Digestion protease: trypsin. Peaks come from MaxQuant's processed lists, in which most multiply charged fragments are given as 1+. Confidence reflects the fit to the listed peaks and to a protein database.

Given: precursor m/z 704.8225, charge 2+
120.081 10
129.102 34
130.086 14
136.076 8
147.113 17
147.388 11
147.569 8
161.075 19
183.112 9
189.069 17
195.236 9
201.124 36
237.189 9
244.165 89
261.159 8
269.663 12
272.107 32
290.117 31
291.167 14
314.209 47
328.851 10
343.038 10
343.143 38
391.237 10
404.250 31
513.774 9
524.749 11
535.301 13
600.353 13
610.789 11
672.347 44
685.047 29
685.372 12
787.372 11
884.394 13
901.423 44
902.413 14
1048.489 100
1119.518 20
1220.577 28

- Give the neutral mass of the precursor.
  It comes to 1407.630 Da, via (m/z − 1.00728) × 2.

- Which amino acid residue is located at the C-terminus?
  Lysine, symbol K.

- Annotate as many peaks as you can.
  147.11 [y1 +K], 291.17 [y3 +GS], 404.25 [y4 +L], 672.35 [y6 +HM], 787.37 [y7 +D], 901.42 [y8 +N], 1048.49 [y9 +F], 524.75 [y9²⁺], 1119.52 [y10 +A], 1220.58 [y11 +T], 610.79 [y11²⁺], 189.07 [b2 +GM], 290.12 [b3 +T], 129.10 [y1-H2O], 130.09 [y1-NH3], 884.39 [y8-NH3], 272.11 [b3-H2O], 343.14 [b4-H2O], 161.08 [a2], 120.08 [immonium F]

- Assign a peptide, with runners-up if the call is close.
  GMTAFNDHMLGSK
Estimated probability: 0.99
Also possible: none

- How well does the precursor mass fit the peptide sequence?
  The calculated m/z equals 704.8210; accordingly, the error equals +2.1 ppm.

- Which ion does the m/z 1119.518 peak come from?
  The peak at m/z 1119.518 belongs to y10, i.e. the last 10 residues (AFNDHMLGSK), charge 1+.